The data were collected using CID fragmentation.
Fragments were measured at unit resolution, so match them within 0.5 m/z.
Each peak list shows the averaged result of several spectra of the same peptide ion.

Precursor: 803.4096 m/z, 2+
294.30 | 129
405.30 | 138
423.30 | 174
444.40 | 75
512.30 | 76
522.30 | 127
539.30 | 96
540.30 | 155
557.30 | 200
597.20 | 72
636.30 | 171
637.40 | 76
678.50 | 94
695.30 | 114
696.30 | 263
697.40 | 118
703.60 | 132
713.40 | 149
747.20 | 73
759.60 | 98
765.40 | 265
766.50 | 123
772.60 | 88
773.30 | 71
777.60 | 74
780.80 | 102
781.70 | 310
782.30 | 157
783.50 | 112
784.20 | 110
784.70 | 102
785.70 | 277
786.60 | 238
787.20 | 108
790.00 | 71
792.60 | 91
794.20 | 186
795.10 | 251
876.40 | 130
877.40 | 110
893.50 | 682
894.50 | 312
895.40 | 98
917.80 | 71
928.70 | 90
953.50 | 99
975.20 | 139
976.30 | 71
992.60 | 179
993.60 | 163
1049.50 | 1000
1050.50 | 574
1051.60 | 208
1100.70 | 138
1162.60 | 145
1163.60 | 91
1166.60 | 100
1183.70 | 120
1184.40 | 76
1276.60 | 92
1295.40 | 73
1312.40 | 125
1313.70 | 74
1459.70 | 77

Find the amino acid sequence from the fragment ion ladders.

The precursor's neutral mass is 1604.805 Da, given m/z 803.4096 and charge 2+.

The y series is read from the C-terminus and starts from water plus a proton (19.018):
y2 294.30: +275.28 = a gap (could be F + K/Q, or K/Q + M(+15.99), in either order)
y3 423.30: +129.00 = E
y4 522.30: +99.00 = V
y5 636.30: +114.00 = N
y6 765.40: +129.10 = E
y7 893.50: +128.10 = K/Q
y8 992.60: +99.10 = V
y9 1049.50: +56.90 = G
y10 1162.60: +113.10 = L/I
y11 1276.60: +114.00 = N
Delta (MH+ - last y): 329.21 = a stretch that the mass alone does not identify

b series (read from the N-terminus; start 1.007, a proton):
b ion 444.40: +443.39 = a stretch that the mass alone does not identify
b ion 557.30: +112.90 = L/I
b ion 713.40: +156.10 = a gap (could be R, or G + V, in either order)
b ion 1183.70: +470.30 = a stretch that the mass alone does not identify
b ion 1459.70: +276.00 = a gap (could be E + F, or E + M(+15.99), or L/I + Y, in either order)
From the last b ion to the whole peptide (MH+, less water): 128.10 = K/Q

The complement of y 294.30 lies 147.18 from b 1459.70: F

Putting the steps together: {329.21}NLGV(K/Q)ENVEF(K/Q). This is not a full sequence. Read L as L or I.

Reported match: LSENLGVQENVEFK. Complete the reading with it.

329.21 = LSE (calculated 329.159)
Calculated mass 1604.805 Da; observed 1604.805 Da.

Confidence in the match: secure
Peaks accounted for:
294.30: y2
405.30: y3-H2O
423.30: y3
444.40: b4
522.30: y4
539.30: b5-H2O
540.30: b5-NH3
557.30: b5
597.20: b6-NH3
636.30: y5
637.40: y5 13C
695.30: b7-H2O
696.30: b7-NH3
697.40: b7-NH3 13C
703.60: y12²⁺
713.40: b7
765.40: y6
766.50: y6 13C
876.40: y7-NH3
893.50: y7
894.50: y7 13C
953.50: b9-NH3
992.60: y8
1049.50: y9
1050.50: y9 13C
1162.60: y10
1163.60: y10 13C
1166.60: b11-NH3
1183.70: b11
1276.60: y11
1459.70: b13